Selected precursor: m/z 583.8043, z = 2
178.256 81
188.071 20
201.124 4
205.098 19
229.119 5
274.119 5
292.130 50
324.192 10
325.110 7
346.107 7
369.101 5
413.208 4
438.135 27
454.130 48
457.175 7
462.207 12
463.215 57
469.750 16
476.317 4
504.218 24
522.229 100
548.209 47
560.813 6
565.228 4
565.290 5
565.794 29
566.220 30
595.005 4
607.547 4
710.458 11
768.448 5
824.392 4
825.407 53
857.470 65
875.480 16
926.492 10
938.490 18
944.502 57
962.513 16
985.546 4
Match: EVLPHWLSW [almost certain]
Chemical formula: C58H79N13O13
Precursor mass error: +1.7 ppm
Intensity explained: 37%
Observed mass: 1165.594 Da
Order taken from the database: E1-V2, P4-L7
Annotated peaks:
- 201.124: a2
- 205.098: y1
- 229.119: b2
- 274.119: y2-H2O
- 292.130: y2
- 324.192: b3-H2O
- 413.208: y6++
- 469.750: y7++
- 825.407: y6
- 857.470: b7-H2O
- 875.480: b7
- 938.490: y7
- 944.502: b8-H2O
- 962.513: b8

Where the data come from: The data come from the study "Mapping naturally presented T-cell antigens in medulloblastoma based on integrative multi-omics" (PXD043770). Sample organism: Homo sapiens. Sample conditions: material: brain tumor tissue; clinical group: medulloblastoma; extract: HLA class I immunoprecipitation (W6/32). Protease: none. MS2 spectra: CID, acquired on Orbitrap Fusion Lumos.